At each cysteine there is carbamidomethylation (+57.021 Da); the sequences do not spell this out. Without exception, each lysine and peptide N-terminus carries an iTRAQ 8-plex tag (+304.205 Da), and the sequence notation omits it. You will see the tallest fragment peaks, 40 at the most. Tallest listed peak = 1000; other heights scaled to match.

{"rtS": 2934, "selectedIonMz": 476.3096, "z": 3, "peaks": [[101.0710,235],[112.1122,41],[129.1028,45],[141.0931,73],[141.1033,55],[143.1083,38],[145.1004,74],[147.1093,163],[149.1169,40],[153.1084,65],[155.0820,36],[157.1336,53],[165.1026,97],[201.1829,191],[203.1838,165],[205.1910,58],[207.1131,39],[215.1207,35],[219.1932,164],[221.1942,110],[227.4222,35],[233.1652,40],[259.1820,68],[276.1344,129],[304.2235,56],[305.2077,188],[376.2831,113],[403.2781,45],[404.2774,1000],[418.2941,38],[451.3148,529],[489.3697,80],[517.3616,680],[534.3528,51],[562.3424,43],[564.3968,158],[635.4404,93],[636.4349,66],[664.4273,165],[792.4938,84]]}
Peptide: VIFQALK
Assignment confidence: very high
Molecular formula: C54[13C]14H115N15[15N]2O15
Calculated monoisotopic mass: 1425.9169 Da
Precursor error: -6.9 ppm
Matched intensity: 65%
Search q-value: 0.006
Labelled peaks:
451.3148	y1
564.3968	y2
635.4404	y3
404.2774	b1
517.3616	b2
664.4273	b3
792.4938	b4
376.2831	a1
489.3697	a2
636.4349	a3
276.1344	FQ internal
101.0710	immonium Q
305.2077	intact tag

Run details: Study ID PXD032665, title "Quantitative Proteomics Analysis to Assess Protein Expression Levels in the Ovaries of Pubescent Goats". Sampled organism(s): Capra hircus. Sample details: strain: Anhui white goat; material: ovary; itraq mix: prepubertal and pubertal ovaries. Proteolytic enzyme: trypsin. Acquisition was done on Q Exactive HF.